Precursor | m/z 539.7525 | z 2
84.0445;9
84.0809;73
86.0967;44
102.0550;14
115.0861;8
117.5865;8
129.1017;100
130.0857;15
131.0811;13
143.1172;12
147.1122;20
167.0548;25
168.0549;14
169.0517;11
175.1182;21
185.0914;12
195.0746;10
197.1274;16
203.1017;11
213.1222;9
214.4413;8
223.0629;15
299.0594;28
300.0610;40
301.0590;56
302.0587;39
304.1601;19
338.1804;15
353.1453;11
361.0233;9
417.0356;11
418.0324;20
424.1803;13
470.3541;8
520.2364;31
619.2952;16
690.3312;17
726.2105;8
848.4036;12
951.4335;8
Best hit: ETGTAVSEER (prob. 99%)
Mods: none
Elemental formula: C42H71N13O20
Calculated mass: 1077.4938 Da
Precursor error: -3.1 ppm
Explained intensity: 18%
Cleavages seen: 6 of 9
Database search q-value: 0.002
Marked peaks:
520.2364,y4
175.1182,y1
304.1601,y2
690.3312,y6
619.2952,y5
102.0550,a1
848.4036,y8
203.1017,a2
84.0445,imm. E-H2O

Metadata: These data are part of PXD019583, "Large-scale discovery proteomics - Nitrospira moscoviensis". Material from Nitrospira moscoviensis was analysed. Digest: trypsin. Which instrument? Q Exactive.